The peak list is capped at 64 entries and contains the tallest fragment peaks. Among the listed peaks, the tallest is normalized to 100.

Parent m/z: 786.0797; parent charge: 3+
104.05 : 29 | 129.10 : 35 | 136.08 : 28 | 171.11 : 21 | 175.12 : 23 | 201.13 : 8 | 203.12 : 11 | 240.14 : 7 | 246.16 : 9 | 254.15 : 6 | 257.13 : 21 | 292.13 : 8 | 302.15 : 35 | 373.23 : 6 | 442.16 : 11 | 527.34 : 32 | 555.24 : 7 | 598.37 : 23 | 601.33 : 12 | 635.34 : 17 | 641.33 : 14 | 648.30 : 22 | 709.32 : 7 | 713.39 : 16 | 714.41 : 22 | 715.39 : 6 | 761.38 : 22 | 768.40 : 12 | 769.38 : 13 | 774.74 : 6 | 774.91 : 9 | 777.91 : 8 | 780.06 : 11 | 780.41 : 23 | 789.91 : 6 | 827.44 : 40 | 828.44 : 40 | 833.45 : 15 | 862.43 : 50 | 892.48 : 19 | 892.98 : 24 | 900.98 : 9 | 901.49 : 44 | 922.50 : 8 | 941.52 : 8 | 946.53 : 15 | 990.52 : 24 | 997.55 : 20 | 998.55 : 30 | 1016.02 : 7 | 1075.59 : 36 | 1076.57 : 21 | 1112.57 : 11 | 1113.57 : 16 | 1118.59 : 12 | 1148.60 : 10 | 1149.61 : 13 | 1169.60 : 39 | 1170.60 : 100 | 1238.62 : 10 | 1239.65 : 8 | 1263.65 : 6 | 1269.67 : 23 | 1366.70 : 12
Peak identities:
- 175.12: y(1)
- 648.30: y(5)
- 761.38: y(6)
- 862.43: y(7)
- 990.52: y(8)
- 1118.59: y(9)
- 641.33: y(10) 2+
- 833.45: b(7)
- 946.53: b(8)
- 1075.59: b(9)
- 1366.70: b(11)
- 1263.65: y(10)-H2O
- 1113.57: y(18)-NH3 2+
- 789.91: b(13)-NH3 2+
- 780.41: parent-NH3 3+
- 136.08: imm Y
Rank 1: LRAELSYLEYQKTLTENER
Estimated probability: 99%
Close rivals: none in contention
Molecular formula: C103H166N28O35; Calculated monoisotopic mass: 2355.2070 Da; Error: +4.3 ppm; Matched intensity: 27%; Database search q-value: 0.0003; Source protein: Outer membrane protein assembly factor BamD (C3Y92_10390, A0A4V0YQV4); Measured neutral mass: 2355.217 Da; Order not fixed by the main ion series: L1-Y7, T15-E18
Apparently also in the isolation window: VAMVGDGINDAPALAR [z=2] - b(2) 171.11, y(2) 246.16, b(3) 302.15, y(5) 527.34, y(6) 598.37, y(8) 827.44, y(10) 997.55, y(11) 1112.57, y(12) 1169.60

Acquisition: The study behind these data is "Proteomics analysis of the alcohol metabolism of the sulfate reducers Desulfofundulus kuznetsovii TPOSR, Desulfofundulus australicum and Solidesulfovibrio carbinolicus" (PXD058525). Recorded for this sample: material: cells; genotype: wild type; treatment: electron donor: ethanol; dose: 20 mM; medium: sulfate basal medium with cobalt and vitamin B12; time: mid-exponential phase. Enzyme: trypsin. Setup: Orbitrap Exploris 480, HCD.